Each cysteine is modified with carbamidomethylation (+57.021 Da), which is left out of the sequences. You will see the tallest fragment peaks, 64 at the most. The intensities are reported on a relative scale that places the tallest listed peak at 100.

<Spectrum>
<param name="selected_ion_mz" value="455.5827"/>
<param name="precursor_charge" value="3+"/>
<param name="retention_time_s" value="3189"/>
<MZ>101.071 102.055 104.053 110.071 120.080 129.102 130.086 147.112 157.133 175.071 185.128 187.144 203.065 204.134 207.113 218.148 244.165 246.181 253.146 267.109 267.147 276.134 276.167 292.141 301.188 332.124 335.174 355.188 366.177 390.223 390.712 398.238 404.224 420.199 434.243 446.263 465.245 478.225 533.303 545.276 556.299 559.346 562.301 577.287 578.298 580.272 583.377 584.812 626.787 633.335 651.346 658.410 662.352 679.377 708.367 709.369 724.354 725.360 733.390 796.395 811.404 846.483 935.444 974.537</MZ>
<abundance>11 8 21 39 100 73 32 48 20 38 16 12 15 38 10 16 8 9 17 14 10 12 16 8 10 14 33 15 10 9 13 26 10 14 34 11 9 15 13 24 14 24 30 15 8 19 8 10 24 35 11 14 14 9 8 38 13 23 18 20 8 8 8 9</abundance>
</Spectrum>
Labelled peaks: 147.11 (y1), 218.15 (y2), 533.30 (y5), 662.35 (y6), 733.39 (y7), 846.48 (y8), 974.54 (y9), 556.30 (y10(2+)), 584.81 (y11(2+)), 633.34 (y12(2+)), 129.10 (y1-H2O), 130.09 (y1-NH3), 292.14 (PGH internal), 420.20 (PGHQ internal), 101.07 (imm Q), 102.06 (imm E), 104.05 (imm M), 110.07 (imm H)
Assignment: VPGHQIAEMALAK
Reliability: 99%
Also possible: -
Molecular formula: C60H101N17O17S | Calculated mass: 1363.7282 Da | Precursor mass error: -1.4 ppm | Explained intensity: 32% | Bond coverage: 10 of 12 | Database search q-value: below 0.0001 | Measured neutral mass: 1363.726 Da | Order not shown by the fragments: M9-L11
Another precursor seems to contribute: HEVVDKVIEAVK (3+, m/z 455.93): 246.18 (y2), 267.11 (b2), 366.18 (b3), 446.26 (y4), 465.25 (b4), 559.35 (y5), 580.27 (b5), 658.41 (y6), 708.37 (b6)

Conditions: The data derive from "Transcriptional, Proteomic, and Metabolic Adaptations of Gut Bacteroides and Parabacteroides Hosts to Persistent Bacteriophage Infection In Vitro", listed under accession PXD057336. Enzymatic digestion was performed using trypsin. Fragmentation: HCD; instrument: Orbitrap Exploris 480.